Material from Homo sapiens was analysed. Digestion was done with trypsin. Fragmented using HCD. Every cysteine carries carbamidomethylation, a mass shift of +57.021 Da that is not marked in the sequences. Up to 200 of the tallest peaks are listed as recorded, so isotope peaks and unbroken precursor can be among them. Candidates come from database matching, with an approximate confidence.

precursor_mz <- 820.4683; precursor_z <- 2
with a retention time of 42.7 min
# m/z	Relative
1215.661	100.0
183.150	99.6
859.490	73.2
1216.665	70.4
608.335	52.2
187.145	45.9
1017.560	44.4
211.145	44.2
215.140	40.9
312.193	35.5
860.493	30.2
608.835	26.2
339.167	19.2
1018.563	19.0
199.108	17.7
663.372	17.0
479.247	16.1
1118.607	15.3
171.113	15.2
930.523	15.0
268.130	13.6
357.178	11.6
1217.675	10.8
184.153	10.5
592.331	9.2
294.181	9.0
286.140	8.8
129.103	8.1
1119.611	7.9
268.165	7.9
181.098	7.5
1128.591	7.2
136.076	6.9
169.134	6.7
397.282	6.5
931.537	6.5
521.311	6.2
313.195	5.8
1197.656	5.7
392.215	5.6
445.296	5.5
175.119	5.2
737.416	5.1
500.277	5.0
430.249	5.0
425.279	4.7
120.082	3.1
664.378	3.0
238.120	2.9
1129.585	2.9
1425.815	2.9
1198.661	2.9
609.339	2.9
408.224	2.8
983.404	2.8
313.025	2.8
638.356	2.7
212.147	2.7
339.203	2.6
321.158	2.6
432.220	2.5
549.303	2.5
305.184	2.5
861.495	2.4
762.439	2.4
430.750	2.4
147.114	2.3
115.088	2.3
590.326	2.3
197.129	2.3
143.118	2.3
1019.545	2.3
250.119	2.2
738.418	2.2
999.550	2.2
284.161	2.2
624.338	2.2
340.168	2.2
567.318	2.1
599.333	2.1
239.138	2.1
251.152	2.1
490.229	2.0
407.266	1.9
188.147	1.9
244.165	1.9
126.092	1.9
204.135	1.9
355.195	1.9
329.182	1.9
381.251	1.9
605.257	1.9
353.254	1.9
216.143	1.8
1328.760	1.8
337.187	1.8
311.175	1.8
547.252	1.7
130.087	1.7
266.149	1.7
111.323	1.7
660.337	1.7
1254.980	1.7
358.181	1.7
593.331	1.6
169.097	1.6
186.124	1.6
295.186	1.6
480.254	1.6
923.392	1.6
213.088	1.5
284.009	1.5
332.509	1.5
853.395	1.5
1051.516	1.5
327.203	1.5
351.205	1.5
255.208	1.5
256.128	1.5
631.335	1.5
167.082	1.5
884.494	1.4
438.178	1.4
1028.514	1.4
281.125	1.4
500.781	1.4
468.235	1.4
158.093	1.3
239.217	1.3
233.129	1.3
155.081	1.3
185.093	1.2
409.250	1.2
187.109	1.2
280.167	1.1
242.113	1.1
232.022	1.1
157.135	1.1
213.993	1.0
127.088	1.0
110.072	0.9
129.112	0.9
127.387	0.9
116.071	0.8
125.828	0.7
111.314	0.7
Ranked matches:
#1 TLPIPTSAPVALSSTGK (0.99)
Elemental formula: C73H126N18O24; Theoretical neutral mass: 1638.9192 Da; Error: +1.7 ppm; Explained intensity: 84%; Backbone bonds with an ion: 15 of 16; From protein: Tumor necrosis factor receptor superfamily member 8 (TNFRSF8, P28908); Protein positions: 363-379; Taxon: Homo sapiens; Neutral mass: 1638.922 Da; Residues the ladder does not order: T1-L2
Peak identities: y1-H2O (129.103), y1-NH3 (130.087), internal-VA-CO (143.118), y1 (147.114), internal-AP (169.097), internal-VA (171.113), internal-PT-H2O (181.098), internal-LP-CO (183.150), internal-LP-CO isotope (184.153), y2-H2O (186.124), y2-NH3 (187.109), a2 (187.145), a2 isotope (188.147), b2-H2O (197.129), internal-PT (199.108), y2 (204.135), internal-LP (211.145), internal-LP isotope (212.147), b2 (215.140), b2 isotope (216.143), internal-SAP-H2O (238.120), internal-SAP (256.128), internal-PTS-H2O (268.130), internal-APV (268.165), internal-PTS (286.140), b3-H2O (294.181), b3-H2O isotope (295.186), y3 (305.184), b3 (312.193), b3 isotope (313.195), internal-APVA (339.203), internal-PTSA (357.178), internal-PTSA isotope (358.181), internal-PVAL (381.251), y4 (392.215), a4 (397.282), b4-H2O (407.266), b4 (425.279), y9(2+) (430.249), y9(2+) isotope (430.750), y5 (479.247), y5 isotope (480.254), y11-H2O(2+) (500.277), y11-H2O(2+) isotope (500.781), internal-PIPTSA (567.318), y6 (592.331), y6 isotope (593.331), y13-H2O(2+) (599.333), y13(2+) (608.335), y13(2+) isotope (608.835), y13(2+) 2nd isotope (609.339), y7 (663.372), y7 isotope (664.378), y8 (762.439), y9 (859.490), y9 isotope (860.493), y9 2nd isotope (861.495), y10 (930.523), y11-H2O (999.550), y11 (1017.560), y11 isotope (1018.563), y12 (1118.607), y12 isotope (1119.611), y13-H2O (1197.656), y13-H2O isotope (1198.661), y13 (1215.661), y13 isotope (1216.665), y13 2nd isotope (1217.675), y14 (1328.760)